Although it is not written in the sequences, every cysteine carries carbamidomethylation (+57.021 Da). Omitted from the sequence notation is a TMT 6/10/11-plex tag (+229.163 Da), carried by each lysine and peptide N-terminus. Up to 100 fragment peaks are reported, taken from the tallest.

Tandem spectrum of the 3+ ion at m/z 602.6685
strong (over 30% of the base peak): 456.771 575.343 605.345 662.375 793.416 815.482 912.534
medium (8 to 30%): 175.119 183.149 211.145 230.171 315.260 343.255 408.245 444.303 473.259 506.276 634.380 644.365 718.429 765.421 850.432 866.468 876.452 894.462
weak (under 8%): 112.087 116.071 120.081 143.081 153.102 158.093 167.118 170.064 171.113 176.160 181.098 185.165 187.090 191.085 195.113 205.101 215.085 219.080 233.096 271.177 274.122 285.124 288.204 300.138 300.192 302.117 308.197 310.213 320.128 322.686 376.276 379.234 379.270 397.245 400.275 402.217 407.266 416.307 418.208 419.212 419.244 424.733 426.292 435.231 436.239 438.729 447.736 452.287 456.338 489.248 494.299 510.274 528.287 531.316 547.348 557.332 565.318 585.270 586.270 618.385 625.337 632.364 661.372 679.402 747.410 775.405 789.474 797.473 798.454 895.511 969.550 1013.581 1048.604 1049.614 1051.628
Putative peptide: LTMSMTPPLVSMLR (almost certain, 99%)
Mass error: +1.1 ppm
Share of listed intensity explained: 86%
Protein's organism: Synechococcus elongatus
Precursor neutral mass: 1804.984 Da
Marked peaks:
112.087: Imm-R-NH3
158.093: y1-NH3
167.118: internal PP-CO
175.119: y1
183.149: internal PL-CO
191.085: internal MS-CO
195.113: internal PP
205.101: internal TM-CO
211.145: internal PL
215.085: internal TM-H2O
219.080: internal MS
230.171: intact tag
233.096: internal TM
271.177: y2-NH3
288.204: y2
300.192: internal LVS
302.117: internal TMS-H2O
308.197: internal PPL
310.213: internal PLV
315.260: a1
320.128: internal TMS
343.255: b1
397.245: internal PLVS
402.217: y3-NH3
407.266: internal PPLV
408.245: y7++
416.307: a2
419.244: y3
426.292: b2-H2O
444.303: b2
456.771: y8++
489.248: y4-NH3
494.299: internal PPLVS
506.276: y4
528.287: internal PLVSM
547.348: a3
557.332: b3-H2O
575.343: b3
605.345: y5
625.337: internal PPLVSM
634.380: a4
644.365: b4-H2O
662.375: b4
718.429: y6
765.421: a5
775.405: b5-H2O
793.416: b5
797.473: y7-H2O
798.454: y7-NH3
815.482: y7
866.468: a6
876.452: b6-H2O
894.462: b6
895.511: y8-NH3
912.534: y8
1013.581: y9

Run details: The sample analysed here came from Synechococcus elongatus PCC 7942 = FACHB-805. Sample conditions: strain: PCC 7942; time: dusk; extract: soluble supernatant fraction. Cleaved with trypsin. Setup: Orbitrap Fusion Lumos, HCD.